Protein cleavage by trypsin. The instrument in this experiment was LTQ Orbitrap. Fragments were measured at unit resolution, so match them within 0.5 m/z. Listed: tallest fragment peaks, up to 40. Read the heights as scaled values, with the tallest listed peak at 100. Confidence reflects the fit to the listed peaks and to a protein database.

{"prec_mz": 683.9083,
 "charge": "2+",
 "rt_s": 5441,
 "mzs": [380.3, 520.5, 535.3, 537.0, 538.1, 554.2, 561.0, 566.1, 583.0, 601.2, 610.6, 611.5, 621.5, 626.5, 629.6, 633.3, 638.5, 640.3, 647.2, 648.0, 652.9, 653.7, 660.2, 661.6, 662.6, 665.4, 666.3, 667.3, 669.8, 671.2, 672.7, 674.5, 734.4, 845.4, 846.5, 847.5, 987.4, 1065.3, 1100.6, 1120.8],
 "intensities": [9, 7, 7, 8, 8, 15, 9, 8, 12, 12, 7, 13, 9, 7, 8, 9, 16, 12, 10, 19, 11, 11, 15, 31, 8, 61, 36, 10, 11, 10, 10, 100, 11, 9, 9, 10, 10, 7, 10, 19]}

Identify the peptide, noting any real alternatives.
FVTGDIIQIINK[Label:13C(6)], probability 99%

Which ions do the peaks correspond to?
m/z 380.3: y3
m/z 561.0: y10^2+
m/z 610.6: y11^2+
m/z 621.5: y5
m/z 633.3: b6
m/z 674.5: p-H2O^2+
m/z 734.4: y6
m/z 847.5: y7
m/z 987.4: b9
m/z 1100.6: b10
m/z 1120.8: y10

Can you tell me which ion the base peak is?
What appears at m/z 674.5 is p-H2O^2+, namely the whole peptide after loss of water.

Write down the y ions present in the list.
y3, y5, y6, y7, y10 and y11.

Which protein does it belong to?
55 kDa erythrocyte membrane protein (Mpp1, P70290), residues 186 to 197.

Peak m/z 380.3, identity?
The peak at m/z 380.3 is the ion y3, which here means the last 3 residues (INK), charge 1+.